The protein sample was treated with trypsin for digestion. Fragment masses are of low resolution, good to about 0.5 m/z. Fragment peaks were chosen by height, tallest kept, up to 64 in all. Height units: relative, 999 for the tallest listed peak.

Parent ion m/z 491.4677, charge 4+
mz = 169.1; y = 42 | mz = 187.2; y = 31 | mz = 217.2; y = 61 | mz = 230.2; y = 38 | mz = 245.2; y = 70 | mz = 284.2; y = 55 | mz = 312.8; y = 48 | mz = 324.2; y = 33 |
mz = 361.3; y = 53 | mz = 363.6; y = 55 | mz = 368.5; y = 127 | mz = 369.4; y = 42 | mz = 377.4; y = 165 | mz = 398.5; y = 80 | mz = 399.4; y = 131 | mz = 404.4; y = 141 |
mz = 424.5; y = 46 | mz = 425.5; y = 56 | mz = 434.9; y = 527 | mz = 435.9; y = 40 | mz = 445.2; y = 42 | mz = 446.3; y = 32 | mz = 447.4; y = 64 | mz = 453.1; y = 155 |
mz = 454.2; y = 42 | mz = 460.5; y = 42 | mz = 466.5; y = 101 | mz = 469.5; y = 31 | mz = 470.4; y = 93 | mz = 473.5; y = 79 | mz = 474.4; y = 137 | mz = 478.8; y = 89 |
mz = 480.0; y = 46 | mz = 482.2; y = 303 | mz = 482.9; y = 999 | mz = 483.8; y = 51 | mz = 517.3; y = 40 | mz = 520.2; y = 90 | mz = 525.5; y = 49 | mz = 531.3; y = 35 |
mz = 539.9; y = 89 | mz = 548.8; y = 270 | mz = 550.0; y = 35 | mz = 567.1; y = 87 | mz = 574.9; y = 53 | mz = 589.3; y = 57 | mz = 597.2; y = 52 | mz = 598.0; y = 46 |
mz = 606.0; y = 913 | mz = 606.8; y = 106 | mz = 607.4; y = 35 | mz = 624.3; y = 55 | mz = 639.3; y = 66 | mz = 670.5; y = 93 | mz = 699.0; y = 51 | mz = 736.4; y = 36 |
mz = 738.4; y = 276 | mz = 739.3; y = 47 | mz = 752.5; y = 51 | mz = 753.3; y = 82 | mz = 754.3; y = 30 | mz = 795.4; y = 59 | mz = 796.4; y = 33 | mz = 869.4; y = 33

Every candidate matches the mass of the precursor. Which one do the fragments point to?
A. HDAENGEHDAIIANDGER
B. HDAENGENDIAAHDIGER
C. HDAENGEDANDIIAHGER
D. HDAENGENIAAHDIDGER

B. How many b and y ions match? 19 for A, 22 for B, 20 for C and 18 for D.

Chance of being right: 0.99
Assignments:
ion	m/z
b(9)-H2O++ or y(9)-NH3++	482.9
y(11)++	606.0
y(8)++	434.9
b(7)++	377.4
b(4)+	453.1
y(11)+++	404.4
y(4)+	474.4
y(7)++	399.4
y(13)+++	466.5
y(12)++	670.5
b(5)+	567.1
b(7)+	753.3
y(5)+	589.3
b(6)+	624.3
y(3)+	361.3
y(13)++	699.0
b(4)+ isotope	454.2
b(3)+	324.2
b(7)+ isotope	754.3